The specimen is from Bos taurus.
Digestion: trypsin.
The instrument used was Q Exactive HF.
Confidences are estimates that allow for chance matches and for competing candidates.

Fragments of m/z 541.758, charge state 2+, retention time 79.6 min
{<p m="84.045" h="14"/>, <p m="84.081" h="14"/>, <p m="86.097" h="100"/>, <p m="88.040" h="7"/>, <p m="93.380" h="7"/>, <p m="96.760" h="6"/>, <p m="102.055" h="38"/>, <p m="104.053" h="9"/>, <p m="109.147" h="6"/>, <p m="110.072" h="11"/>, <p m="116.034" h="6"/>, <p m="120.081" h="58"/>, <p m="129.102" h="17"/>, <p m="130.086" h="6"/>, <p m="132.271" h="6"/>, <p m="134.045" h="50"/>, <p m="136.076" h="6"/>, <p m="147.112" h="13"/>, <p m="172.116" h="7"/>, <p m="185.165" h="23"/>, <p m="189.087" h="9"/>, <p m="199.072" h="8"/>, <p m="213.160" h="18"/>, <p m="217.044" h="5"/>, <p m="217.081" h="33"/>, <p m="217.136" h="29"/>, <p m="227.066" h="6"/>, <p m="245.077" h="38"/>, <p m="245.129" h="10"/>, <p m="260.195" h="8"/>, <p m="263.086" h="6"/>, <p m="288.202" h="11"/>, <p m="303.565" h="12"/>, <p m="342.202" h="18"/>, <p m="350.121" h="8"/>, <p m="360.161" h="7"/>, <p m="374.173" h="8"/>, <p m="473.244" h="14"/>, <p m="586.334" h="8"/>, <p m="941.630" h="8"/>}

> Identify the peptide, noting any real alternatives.
LVEMLFSED
Reliability: almost certain
Next best: -

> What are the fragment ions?
imm E-18 84.045, imm L/I 86.097, imm D 88.040, imm E 102.055, imm M 104.053, y1-18 116.034, imm F 120.081, y1 134.045, a2 185.165, internal SE-28 189.087, internal SE-18 199.072, b2 213.160, internal SE 217.081, y2-18 245.077, y2 263.086, b3 342.202, y3 350.121, internal VEM 360.161, internal EML 374.173, b4 473.244, b5 586.334

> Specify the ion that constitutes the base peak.
m/z 86.097 represents imm L/I, namely the immonium ion of leucine or isoleucine.